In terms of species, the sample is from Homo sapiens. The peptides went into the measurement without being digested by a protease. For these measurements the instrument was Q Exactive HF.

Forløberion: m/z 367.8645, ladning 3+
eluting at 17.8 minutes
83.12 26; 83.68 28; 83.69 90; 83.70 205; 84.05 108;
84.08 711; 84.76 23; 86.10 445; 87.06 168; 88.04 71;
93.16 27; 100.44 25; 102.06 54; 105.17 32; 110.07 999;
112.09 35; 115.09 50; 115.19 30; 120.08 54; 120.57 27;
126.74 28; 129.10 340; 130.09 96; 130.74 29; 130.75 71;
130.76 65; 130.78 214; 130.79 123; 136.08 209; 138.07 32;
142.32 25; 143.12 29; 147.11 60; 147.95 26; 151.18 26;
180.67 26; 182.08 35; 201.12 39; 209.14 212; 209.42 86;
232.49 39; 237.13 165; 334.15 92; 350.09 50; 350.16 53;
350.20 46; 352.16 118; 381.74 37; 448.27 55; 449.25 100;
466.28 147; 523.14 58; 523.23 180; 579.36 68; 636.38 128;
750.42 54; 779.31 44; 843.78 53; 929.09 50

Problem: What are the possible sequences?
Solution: HVDNGIRYK
Assignment confidence: confident

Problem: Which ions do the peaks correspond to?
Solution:
immonium K-17	84.08
immonium L/I	86.10
immonium N	87.06
immonium D	88.04
immonium H	110.07
immonium R-17	112.09
y1-18	129.10
y1-17	130.09
immonium Y	136.08
y1	147.11
a2	209.14
b2	237.13
b3-18	334.15
b3	352.16
y3-18	448.27
y3-17	449.25
y3	466.28
b5	523.23
y4	579.36
y5	636.38
y6	750.42